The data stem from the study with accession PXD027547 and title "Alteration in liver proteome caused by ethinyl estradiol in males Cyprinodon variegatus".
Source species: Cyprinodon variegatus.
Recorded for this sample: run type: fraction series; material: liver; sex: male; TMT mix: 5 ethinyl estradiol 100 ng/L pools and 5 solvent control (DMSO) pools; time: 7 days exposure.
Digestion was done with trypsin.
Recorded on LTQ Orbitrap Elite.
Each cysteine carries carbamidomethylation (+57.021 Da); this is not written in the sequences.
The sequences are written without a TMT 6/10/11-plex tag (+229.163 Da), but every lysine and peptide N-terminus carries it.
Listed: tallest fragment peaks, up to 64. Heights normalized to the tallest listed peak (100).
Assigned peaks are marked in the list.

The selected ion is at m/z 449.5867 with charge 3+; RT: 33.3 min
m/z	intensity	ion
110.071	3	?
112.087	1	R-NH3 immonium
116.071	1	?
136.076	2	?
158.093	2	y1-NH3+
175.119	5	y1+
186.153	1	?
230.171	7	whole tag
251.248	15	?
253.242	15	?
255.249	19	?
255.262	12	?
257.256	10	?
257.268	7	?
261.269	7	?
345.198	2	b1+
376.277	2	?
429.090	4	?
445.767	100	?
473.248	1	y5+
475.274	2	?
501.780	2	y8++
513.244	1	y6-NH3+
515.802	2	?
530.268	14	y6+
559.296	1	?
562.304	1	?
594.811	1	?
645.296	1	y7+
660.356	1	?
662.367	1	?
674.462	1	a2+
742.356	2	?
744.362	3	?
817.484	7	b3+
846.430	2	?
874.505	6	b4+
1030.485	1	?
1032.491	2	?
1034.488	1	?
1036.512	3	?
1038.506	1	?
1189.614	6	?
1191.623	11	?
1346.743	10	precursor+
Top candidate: DKN[Deamidated]GPSGGR
Confidence: very likely
Molecular formula: C50[13C]8H97N15[15N]2O19 | Calculated mass: 1345.7356 Da | Mass error: +2.0 ppm | Share of listed intensity explained: 20% | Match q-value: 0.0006 | Protein match: small monomeric GTPase (A0A3Q2CZK9) | Order taken from the database: P5-G8